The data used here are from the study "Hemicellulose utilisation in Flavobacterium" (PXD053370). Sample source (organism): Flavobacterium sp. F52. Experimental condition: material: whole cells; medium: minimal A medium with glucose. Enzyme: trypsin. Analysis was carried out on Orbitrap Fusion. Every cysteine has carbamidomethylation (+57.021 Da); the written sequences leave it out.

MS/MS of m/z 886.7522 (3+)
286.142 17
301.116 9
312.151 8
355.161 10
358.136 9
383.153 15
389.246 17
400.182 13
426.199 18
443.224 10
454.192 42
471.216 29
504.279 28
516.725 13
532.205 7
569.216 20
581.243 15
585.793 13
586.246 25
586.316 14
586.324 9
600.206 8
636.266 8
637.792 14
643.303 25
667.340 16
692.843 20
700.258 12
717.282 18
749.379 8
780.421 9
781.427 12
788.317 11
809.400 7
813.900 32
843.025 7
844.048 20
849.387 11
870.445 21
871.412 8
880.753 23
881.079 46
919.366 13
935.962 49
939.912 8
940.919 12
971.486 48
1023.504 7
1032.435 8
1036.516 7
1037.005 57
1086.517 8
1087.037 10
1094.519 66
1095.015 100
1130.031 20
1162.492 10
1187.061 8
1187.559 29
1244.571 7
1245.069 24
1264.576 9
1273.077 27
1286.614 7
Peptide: LGDNADMAMIELVDFNEIYN[+0.9840]GGKK (50%); alternatively LGDNADMAMIELVDFNELYN[+0.9840]GGKK (50%)
Leucine and isoleucine cannot be told apart here.
Precursor neutral mass: 2657.235 Da
Labelled peaks (first sequence):
1095.015,y19^2+ iso1
1094.519,y19^2+
1037.005,y18^2+
935.962,y16^2+
971.486,y17^2+
881.079,precursor-NH3^3+
454.192,b5-NH3
813.900,y14^2+
471.216,b5
504.279,y5
1273.077,y23^2+
643.303,y11^2+
586.246,b6
880.753,precursor-H2O^3+
870.445,y15^2+
569.216,b6-NH3
1130.031,y20^2+
692.843,y12^2+
717.282,b7
286.142,b3
389.246,y4
667.340,y6
383.153,b4-NH3
585.793,y10^2+
919.366,b9
400.182,b4
700.258,b7-NH3
788.317,b8
443.224,a5
301.116,internal DNA
358.136,internal GDNA
780.421,y7
1264.576,y23-NH3^2+
749.379,y13^2+
1187.061,y21^2+
1032.435,b10
1023.504,y9
1244.571,y22^2+